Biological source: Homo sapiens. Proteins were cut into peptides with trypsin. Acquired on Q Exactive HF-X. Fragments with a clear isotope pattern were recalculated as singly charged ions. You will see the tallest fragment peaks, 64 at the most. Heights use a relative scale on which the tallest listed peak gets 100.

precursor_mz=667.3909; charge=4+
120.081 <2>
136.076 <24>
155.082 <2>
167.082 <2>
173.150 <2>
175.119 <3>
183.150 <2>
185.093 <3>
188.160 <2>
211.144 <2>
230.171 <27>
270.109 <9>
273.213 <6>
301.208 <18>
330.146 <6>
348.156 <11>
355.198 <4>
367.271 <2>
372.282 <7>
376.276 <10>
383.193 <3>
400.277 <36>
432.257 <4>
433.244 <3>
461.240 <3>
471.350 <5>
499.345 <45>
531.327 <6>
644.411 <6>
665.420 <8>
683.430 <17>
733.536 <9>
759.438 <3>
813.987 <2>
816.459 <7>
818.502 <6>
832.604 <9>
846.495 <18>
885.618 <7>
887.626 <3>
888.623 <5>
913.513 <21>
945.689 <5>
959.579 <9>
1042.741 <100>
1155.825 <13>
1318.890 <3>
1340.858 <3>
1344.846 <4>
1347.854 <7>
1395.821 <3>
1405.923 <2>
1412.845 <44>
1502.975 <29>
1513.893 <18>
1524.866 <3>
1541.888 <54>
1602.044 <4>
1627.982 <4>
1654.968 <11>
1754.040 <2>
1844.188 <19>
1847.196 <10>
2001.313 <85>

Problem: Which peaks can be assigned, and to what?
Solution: [(175.12, "y1"), (432.26, "y4"), (531.33, "y5"), (644.41, "y6"), (759.44, "y7"), (816.46, "y8"), (913.51, "y9"), (1412.85, "b8"), (1541.89, "b9"), (1654.97, "b10"), (1754.04, "b11"), (1395.82, "b8-17"), (1524.87, "b9-17"), (1513.89, "a9"), (270.11, "int PGD"), (383.19, "int PGDI"), (230.17, "tag ion")]

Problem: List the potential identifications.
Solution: {"[TMT6plex]-K[TMT6plex]WRPIASDEIVPGDIVSIGR": "98%"}

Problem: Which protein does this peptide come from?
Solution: Endoplasmic reticulum transmembrane helix translocase (ATP13A1, Q9HD20), residues 308 to 327.

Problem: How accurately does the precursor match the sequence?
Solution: Calculated m/z 667.3903 implies an error of +0.9 ppm.

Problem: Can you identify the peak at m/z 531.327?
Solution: m/z 531.327 = y5; the last 5 residues (VSIGR), charge 1+.

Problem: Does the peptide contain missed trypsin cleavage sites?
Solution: Missed cleavage count: 1; located after K1.